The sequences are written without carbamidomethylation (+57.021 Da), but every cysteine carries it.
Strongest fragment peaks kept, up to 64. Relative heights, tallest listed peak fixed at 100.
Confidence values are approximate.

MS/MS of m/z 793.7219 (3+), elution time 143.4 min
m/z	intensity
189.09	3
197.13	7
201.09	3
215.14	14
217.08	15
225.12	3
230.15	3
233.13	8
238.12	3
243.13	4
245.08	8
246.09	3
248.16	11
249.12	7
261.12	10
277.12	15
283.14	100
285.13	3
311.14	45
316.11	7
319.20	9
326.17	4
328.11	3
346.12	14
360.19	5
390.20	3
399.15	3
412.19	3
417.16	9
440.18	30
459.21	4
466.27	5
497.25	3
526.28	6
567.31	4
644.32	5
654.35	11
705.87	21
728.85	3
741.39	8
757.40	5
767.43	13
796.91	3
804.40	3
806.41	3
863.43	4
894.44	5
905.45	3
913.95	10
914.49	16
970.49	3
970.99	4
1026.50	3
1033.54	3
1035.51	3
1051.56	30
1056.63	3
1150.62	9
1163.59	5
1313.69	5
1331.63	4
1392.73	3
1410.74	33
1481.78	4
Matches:
  YFEITDEAPYVHFLSTFATK (99%)
Chemical formula: C114H159N23O33
Precursor mass error: -1.3 ppm
Bond coverage: 15 of 19
Taxon: Dicentrarchus labrax
Residues the ladder does not order: Y1-F2, T5-E7, T19-K20
Peaks accounted for:
248.16: y2
319.20: y3
466.27: y4
567.31: y5
654.35: y6
767.43: y7
914.49: y8
1051.56: y9
526.28: y9++
1150.62: y10
1313.69: y11
1410.74: y12
705.87: y12++
1481.78: y13
741.39: y13++
913.95: y16++
970.49: y17++
311.14: b2
440.18: b3
230.15: y2-H2O
225.12: y4-NH3++
1033.54: y9-H2O
1392.73: y12-H2O
796.91: y14-H2O++
1026.50: y18-NH3++
283.14: a2
412.19: a3
189.09: ST internal
197.13: IT-H2O internal
201.09: EA internal
215.14: IT internal
217.08: TD internal
233.13: PY-CO internal
243.13: EI internal
245.08: DE internal
249.12: TF internal
261.12: PY internal
277.12: FE internal
285.13: HF internal
316.11: DEA internal
328.11: TDE-H2O internal
346.12: TDE internal
360.19: PYV internal
390.20: FEI internal
417.16: TDEA internal
459.21: EITD internal
497.25: PYVH internal
644.32: PYVHF internal
757.40: PYVHFL internal
970.99: y17++ 13C

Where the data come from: Taxonomy: Dicentrarchus labrax. Conditions of this sample: material: liver; time: 85 days of feeding. Protease for the digest: trypsin. Spectra were acquired on Q Exactive.